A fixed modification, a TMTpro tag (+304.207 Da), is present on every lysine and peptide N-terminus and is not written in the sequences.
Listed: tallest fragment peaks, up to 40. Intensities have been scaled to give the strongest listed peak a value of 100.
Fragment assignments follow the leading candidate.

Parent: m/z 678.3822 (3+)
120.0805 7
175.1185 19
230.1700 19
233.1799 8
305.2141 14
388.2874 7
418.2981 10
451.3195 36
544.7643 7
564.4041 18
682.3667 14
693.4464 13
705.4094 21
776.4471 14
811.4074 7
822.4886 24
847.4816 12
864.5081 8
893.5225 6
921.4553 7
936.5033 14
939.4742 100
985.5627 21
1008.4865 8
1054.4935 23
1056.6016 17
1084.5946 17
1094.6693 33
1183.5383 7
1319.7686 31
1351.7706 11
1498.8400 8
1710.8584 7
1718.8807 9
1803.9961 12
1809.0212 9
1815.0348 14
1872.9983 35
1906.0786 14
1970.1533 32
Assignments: 120.0805 -> Imm-F; 175.1185 -> y1; 305.2141 -> cleaved tag; 418.2981 -> b1; 682.3667 -> y5; 811.4074 -> y6; 921.4553 -> y7-H2O; 939.4742 -> y7; 1054.4935 -> y8; 1094.6693 -> b4; 1183.5383 -> y9; 1351.7706 -> b6; 1498.8400 -> b7
Sequences that fit:
* LKEN[Deamidated]QEFVNFR [0.99]
Matched intensity: 37%
Bond coverage: 8 of 10
Source protein: Protein NipSnap homolog 2 (Nipsnap2, O55126)
Taxon: Mus musculus
Observed mass: 2032.125 Da
Order not fixed by the main ion series: V8-F10

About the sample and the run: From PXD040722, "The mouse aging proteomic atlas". The biological material was derived from Mus musculus. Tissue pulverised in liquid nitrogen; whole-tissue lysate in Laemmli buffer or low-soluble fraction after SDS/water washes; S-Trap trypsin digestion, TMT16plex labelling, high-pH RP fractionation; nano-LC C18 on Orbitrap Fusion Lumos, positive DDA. Sample conditions: strain: C57BL/6J; genotype: wild type; mixed in run: ages 6, 15, 24 and 30 months. Protease used: trypsin. For these measurements the instrument was Orbitrap Fusion Lumos.